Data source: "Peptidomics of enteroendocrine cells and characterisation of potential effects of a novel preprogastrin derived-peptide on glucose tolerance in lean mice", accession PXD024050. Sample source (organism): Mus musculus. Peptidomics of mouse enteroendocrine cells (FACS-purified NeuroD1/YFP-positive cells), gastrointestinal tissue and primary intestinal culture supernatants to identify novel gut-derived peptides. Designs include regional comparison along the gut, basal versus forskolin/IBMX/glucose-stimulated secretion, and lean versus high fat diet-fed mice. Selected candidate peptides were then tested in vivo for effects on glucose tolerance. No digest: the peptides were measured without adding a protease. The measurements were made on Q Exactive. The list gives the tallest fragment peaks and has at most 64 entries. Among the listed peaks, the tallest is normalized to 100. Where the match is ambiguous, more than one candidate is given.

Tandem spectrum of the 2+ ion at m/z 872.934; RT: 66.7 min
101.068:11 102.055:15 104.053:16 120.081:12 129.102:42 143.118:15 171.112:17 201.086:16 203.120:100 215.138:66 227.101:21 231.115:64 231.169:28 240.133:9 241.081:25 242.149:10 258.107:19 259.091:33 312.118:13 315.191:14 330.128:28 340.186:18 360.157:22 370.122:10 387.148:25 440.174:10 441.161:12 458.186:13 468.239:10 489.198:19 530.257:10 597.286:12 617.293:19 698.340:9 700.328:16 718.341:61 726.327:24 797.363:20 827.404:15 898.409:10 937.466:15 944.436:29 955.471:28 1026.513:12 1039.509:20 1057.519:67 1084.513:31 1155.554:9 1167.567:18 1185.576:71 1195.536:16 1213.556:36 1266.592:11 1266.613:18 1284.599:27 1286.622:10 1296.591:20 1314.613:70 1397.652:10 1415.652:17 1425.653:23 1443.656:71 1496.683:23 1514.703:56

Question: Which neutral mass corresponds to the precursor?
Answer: 1743.853 Da, obtained as 2 × (m/z − 1.00728).

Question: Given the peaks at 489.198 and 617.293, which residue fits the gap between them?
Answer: The peaks are 128.095 apart, matching lysine (K) with residue mass 128.095.

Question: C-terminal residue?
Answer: That is leucine or isoleucine (L/I).

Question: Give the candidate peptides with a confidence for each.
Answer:
1. MVEEKTPEIQEEAVL | firm

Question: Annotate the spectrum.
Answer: Imm-E at 102.055; Imm-M at 104.053; internal AV-CO at 143.118; internal AV at 171.112; internal EA at 201.086; a_2 at 203.120; internal PE at 227.101; b_2 at 231.115; y_2 at 231.169; internal EE-H2O at 241.081; internal IQ at 242.149; internal QE at 258.107; internal EE at 259.091; internal EEA-H2O at 312.118; internal EEA at 330.128; internal PEI at 340.186; b_3 at 360.157; internal QEE at 387.148; internal QEEA at 458.186; b_4 at 489.198; internal PEIQE at 597.286; b_5 at 617.293; b_6-H2O at 700.328; b_6 at 718.341; internal PEIQEE at 726.327; b_8 at 944.436; b_9-H2O at 1039.509; b_9 at 1057.519; b_10-H2O at 1167.567; b_10 at 1185.576; a_11 at 1286.622; b_11 at 1314.613; b_12-H2O at 1425.653; b_12 at 1443.656; b_13-H2O at 1496.683; b_13 at 1514.703

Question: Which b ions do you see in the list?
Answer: b2, b3, b4, b5, b6, b8, b9, b10, b11, b12 and b13.

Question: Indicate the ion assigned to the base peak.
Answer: m/z 203.120 is identified as a_2, representing the first 2 residues (MV), charge 1+, minus CO.